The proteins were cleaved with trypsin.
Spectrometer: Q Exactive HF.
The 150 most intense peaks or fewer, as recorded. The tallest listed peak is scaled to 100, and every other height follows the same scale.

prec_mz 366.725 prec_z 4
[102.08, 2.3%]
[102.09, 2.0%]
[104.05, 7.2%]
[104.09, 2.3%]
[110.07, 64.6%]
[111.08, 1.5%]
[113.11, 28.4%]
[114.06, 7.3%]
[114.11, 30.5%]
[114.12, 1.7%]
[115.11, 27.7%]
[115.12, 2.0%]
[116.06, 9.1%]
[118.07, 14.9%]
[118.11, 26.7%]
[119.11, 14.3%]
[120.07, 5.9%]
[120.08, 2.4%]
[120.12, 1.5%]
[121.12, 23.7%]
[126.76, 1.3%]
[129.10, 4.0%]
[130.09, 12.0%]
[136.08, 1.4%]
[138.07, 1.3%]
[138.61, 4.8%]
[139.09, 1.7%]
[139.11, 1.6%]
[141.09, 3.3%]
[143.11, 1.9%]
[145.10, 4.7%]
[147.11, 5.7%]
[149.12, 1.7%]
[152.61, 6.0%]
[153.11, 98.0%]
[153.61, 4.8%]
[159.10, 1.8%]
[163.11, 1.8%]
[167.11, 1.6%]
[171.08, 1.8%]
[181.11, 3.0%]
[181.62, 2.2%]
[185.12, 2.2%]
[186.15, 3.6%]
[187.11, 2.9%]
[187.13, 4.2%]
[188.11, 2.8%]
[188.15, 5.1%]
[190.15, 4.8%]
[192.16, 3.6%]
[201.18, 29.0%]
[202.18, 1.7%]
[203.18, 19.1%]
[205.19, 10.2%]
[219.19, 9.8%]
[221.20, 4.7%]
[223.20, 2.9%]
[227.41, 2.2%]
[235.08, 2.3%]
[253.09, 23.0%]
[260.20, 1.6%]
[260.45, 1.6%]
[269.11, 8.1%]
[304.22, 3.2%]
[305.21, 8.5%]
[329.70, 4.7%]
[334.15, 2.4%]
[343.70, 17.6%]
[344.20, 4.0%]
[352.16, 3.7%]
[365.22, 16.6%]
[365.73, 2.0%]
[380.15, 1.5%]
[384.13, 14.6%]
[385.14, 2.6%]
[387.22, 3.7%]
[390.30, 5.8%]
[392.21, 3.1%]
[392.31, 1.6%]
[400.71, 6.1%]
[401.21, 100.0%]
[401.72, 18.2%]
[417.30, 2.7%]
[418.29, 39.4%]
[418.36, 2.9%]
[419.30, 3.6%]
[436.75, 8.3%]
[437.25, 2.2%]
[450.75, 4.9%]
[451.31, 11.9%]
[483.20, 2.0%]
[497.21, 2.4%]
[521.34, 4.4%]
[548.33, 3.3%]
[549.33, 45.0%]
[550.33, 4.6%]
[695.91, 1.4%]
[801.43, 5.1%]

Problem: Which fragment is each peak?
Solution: 451.31 -> y(1) +K[+304.2054], 418.29 -> b(1) +[+304.2054]-I, 549.33 -> b(2) +M, 343.70 -> b(3)^2 +H, 801.43 -> b(4) +D, 401.21 -> b(4)^2, 450.75 -> b(5)^2 +V, 392.21 -> b(4)-H2O^2, 390.30 -> a(1), 521.34 -> a(2), 253.09 -> int(HD), 269.11 -> int(MH), 352.16 -> int(HDV), 384.13 -> int(MHD), 104.05 -> Imm-M, 110.07 -> Imm-H, 305.21 -> whole tag, 113.11 -> reporter, 114.11 -> reporter, 114.12 -> reporter, 115.11 -> reporter, 115.12 -> reporter, 118.11 -> reporter, 119.11 -> reporter, 120.12 -> reporter, 121.12 -> reporter, 111.08 -> Imm-H iso1, 344.20 -> b(3)^2 iso1, 385.14 -> int(MHD) iso1, 401.72 -> b(4)^2 iso1, 419.30 -> b(1) iso1, 550.33 -> b(2) iso1

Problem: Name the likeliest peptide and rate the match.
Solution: [+304.2054]-IMHDVIK[+304.2054] [near certain, 98%]

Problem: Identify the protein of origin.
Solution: Syntaxin-binding protein 1 (STXBP1, A0A452F4N4), residues 14 to 20.

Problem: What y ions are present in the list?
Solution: y1.